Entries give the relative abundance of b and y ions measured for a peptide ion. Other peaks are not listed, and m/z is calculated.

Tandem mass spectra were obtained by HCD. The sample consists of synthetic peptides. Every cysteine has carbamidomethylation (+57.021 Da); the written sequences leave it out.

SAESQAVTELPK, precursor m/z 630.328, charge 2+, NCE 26
147.113	54 y1
159.076	659 b2
244.166	703 y2
288.119	423 b3
357.250	221 y3
375.151	180 b4
443.256	53 y8²⁺
486.292	153 y4
486.772	55 y9²⁺
503.210	101 b5
551.293	89 y10²⁺
574.247	167 b6
586.812	26 y11²⁺
587.340	773 y5
673.315	87 b7
686.408	608 y6
757.445	999 y7
774.363	23 b8
885.504	340 y8
903.405	44 b9
972.536	804 y9
1016.490	52 b10
1101.579	273 y10

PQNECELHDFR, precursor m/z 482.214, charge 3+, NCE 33
175.119	330 y1
226.119	372 b2
287.640	301 y4²⁺
322.187	999 y2
340.162	62 b3
344.182	136 y5²⁺
408.704	159 y6²⁺
437.214	356 y3
469.204	123 b4
488.719	151 y7²⁺
562.227	86 b9²⁺
574.273	532 y4
610.262	280 y9²⁺
687.357	220 y5
758.277	89 b6
816.400	108 y6
976.431	109 y7

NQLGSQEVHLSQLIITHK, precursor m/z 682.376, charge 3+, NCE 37
147.113	122 y1
243.109	999 b2
284.172	557 y2
356.193	263 b3
385.219	571 y3
498.303	315 y4
595.356	161 y10²⁺
611.388	165 y5
644.890	67 y11²⁺
709.412	36 y12²⁺
724.472	104 y6
845.468	315 y15²⁺
852.530	67 y7
902.010	226 y16²⁺
939.562	411 y8
1052.646	281 y9
1189.705	317 y10
1288.774	102 y11
1417.816	56 y12

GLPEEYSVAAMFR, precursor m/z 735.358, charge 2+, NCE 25
171.113	10 b2
175.119	10 y1
268.166	6 b3
322.187	14 y2
397.208	6 b4
453.228	22 y3
524.265	36 y4
526.251	14 b5
595.302	64 y5
601.779	1 y10²⁺
650.306	999 y11²⁺
689.314	13 b6
694.370	38 y6
706.848	4 y12²⁺
776.346	13 b7
781.403	81 y7
875.415	4 b8
944.466	88 y8
946.452	2 b9
1017.489	2 b10
1073.508	80 y9
1202.551	33 y10
1299.604	45 y11

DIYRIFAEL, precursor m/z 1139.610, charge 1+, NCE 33
229.118	178 b2
392.182	133 b3
548.283	429 b4
661.367	102 b5
748.435	60 y6
808.435	84 b6
879.472	157 b7
911.499	305 y7
1008.515	351 b8
1024.583	999 y8